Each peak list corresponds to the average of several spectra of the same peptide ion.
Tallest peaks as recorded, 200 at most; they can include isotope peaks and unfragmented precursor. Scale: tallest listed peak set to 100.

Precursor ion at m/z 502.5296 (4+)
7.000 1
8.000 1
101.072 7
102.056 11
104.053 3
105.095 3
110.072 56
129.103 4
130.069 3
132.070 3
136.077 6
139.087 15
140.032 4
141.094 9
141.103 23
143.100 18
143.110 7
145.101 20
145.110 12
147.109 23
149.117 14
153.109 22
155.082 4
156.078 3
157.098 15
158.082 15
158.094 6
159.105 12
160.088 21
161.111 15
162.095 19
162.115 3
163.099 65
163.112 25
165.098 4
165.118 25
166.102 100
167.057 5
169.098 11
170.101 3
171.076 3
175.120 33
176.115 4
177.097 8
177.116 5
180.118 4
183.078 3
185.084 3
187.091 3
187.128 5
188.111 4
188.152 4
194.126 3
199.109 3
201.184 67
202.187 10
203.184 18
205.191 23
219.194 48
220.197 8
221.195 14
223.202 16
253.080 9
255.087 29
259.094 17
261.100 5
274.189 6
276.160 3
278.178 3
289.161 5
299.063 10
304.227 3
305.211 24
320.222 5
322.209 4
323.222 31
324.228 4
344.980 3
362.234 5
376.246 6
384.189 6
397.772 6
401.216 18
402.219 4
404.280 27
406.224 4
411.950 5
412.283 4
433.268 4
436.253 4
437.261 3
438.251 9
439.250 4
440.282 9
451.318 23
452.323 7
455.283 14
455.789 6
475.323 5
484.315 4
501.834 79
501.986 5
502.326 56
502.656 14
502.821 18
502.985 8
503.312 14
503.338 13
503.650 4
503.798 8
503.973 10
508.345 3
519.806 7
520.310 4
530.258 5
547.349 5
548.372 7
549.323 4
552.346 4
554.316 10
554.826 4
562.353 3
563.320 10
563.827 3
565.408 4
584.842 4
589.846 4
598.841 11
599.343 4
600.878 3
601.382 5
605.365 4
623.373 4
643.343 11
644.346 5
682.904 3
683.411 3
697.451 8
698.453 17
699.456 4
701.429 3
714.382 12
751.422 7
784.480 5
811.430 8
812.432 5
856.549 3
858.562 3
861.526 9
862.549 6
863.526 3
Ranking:
* (+304.21)-GK(+304.21)DESAPALEPER (very likely, 90%)
Chemical formula: C72[13C]14H143N23[15N]2O29 | Calculated mass: 2006.0894 Da | Explained intensity: 14% | Species: Escherichia coli | Order not shown by the fragments: P11-E12
Fragment ions: immonium E at 102.06 | y1-17 at 158.09 | y1 at 175.12 | whole tag at 305.21 | b1 at 362.23 | y3-17 at 384.19 | b2^2 at 397.77 | y3 at 401.22 | y3+i at 402.22 | y7^2 at 406.22 | b3^2 at 455.28 | b3^2+i at 455.79 | b4^2 at 519.81 | b4^2+i at 520.31 | y4 at 530.26 | b5-18^2 at 554.32 | b5-18^2+i at 554.83 | b5^2 at 563.32 | b5^2+i at 563.83 | b6-18^2 at 589.85 | b6^2 at 598.84 | b6^2+i at 599.34 | y5 at 643.34 | y5+i at 644.35 | y6 at 714.38 | y7 at 811.43 | y7+i at 812.43

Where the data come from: The sample was taken from Escherichia coli. Note that fragmentation was by HCD.